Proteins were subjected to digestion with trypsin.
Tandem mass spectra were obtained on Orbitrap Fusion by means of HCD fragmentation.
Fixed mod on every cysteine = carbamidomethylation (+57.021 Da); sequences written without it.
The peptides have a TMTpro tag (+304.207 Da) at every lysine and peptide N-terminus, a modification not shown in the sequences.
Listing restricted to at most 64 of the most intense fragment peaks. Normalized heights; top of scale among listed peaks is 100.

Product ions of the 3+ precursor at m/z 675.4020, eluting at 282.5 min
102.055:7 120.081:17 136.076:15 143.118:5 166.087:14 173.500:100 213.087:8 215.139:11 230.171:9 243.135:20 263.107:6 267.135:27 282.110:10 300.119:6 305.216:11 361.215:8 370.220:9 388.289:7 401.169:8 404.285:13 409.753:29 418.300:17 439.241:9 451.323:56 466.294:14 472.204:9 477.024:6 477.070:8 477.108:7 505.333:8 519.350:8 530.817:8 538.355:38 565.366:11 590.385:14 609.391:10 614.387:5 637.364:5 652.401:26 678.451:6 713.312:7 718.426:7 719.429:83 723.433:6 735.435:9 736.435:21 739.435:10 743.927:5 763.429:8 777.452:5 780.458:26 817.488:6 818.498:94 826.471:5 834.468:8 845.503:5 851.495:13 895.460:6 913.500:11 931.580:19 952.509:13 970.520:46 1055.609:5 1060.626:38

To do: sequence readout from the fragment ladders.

The precursor at m/z 675.4020 with charge 3+ has a neutral mass of 2023.184 Da.

y series, read from the C-terminus, beginning at water plus a proton (19.018):
y1 451.323: +432.305 = K(+304.21)
y2 538.355: +87.032 = S
y3 609.391: +71.036 = A
y4 723.433: +114.042 = N
y5 780.458: +57.025 = G
y6 851.495: +71.037 = A
Difference between MH+ and the last y ion: 1172.70 = a gap that this step does not resolve

From a start of one proton (1.007), the b ions read from the N-terminal end:
b1 418.300: +417.293 = L/I with the terminal +304.21
b2 519.350: +101.050 = T
b3 590.385: +71.035 = A
b4 719.429: +129.044 = E
b5 818.498: +99.069 = V
b6 931.580: +113.082 = L/I
b7 1060.626: +129.046 = E

Between the cleavages of b 1060.626 and y 851.495, by the precursor mass: 113.08 = L/I

The peptide matched here is LTAEVLELAGNASK; its mass is calculated as 2023.181 Da. Telling L from I takes more than these masses.

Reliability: 0.99
Ions assigned: b(5) 818.498, b(4) 719.429, y(1) 451.323, b(7) 1060.626, y(2) 538.355, y(5) 780.458, int(LE) 243.135, b(6) 931.580, b(1) 418.300, b(3) 590.385, y(6) 851.495, whole tag 305.216, int(LE-CO) 215.139, y(3) 609.391, y(5)-NH3 763.429, y(6)-NH3 834.468, b(2) 519.350, immonium E 102.055, y(4) 723.433